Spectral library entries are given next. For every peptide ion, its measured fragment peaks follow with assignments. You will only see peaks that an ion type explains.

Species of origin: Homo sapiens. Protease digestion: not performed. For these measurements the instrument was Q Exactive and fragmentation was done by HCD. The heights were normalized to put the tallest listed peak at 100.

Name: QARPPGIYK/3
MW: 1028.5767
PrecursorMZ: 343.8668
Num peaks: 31
112.0868 5 R-NH3 immonium
127.0863 4 int PG-CO
129.1020 55 y1-H2O
130.0861 30 y1-NH3
136.0754 76 Y immonium
147.1125 41 y1
155.0813 9 int PG
170.0922 2 b3-NH3++
218.6187 2 b4-NH3++
268.1656 5 int PGI
289.1709 4 y5++
292.1656 5 y2-H2O
293.1494 2 y2-NH3
295.1640 7 b6-H2O++
310.1761 45 y2
337.8625 53 prec-H2O+++
339.1773 100 b3-NH3
351.7058 16 b7-H2O++
415.7476 6 y7++
423.2606 6 y3
433.2368 7 b8-H2O++
436.2302 21 b4-NH3
442.2422 9 b8++
451.2662 13 y8++
480.2814 25 y4
577.3345 17 y5
589.3198 8 b6-H2O
590.3038 32 b6-NH3
702.4041 14 b7-H2O
703.3892 17 b7-NH3
866.4513 5 b8-NH3
Estimated probability: 99%

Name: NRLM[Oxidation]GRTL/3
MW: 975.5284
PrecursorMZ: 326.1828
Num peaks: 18
112.0868 19 R-NH3 immonium
132.1016 17 y1
186.1238 22 y3-H2O++
233.1492 13 y2
254.1245 58 b2-NH3
271.1506 58 b2
304.8506 61 prec-CH4SO+++
321.7000 9 y6-CH4SO++
353.6998 6 y6++
367.2091 7 b3-NH3
384.2362 32 b3
389.2495 9 y3
399.7498 38 y7-CH4SO++
431.7496 35 y7++
446.2716 100 y4
529.3100 23 y5-CH4SO
593.3075 25 y5
642.3901 10 y6-CH4SO
Estimated probability: 99%

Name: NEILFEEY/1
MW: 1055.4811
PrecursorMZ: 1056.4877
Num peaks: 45
120.0805 6 F immonium
136.0753 1 Y immonium
182.0810 8 y1
199.1803 2 int IL-CO
215.1387 1 int EI-CO
216.0976 6 a2
227.1751 5 int IL
233.1646 7 int LF-CO
241.0815 2 int EE-H2O
243.1337 2 int EI
244.0923 64 b2
249.1231 4 int FE-CO
259.0922 6 int EE
261.1595 12 int LF
277.1180 14 int FE
293.1129 12 y2-H2O
311.1233 6 y2
329.1816 11 a3
338.2071 2 int EIL-H2O
356.2177 2 int EIL
357.1758 100 b3
374.2433 3 int ILF
388.1492 1 int FEE-H2O
390.2019 9 int LFE
406.1603 12 int FEE
422.1551 5 y3-H2O
440.1657 3 y3
442.2653 2 a4
452.2500 2 b4-H2O
453.2336 6 b4-NH3
470.2600 30 b4
503.2859 3 int EILF
519.2440 9 int LFEE
569.2227 3 y4-H2O
587.2329 4 y4
589.3332 3 a5
600.3021 3 b5-NH3
617.3283 7 b5
682.3055 1 y5-H2O
700.3137 2 y5
718.3766 2 a6
728.3552 2 b6-H2O
729.3438 3 b6-NH3
746.3702 5 b6
875.4130 2 b7
Estimated probability: 99%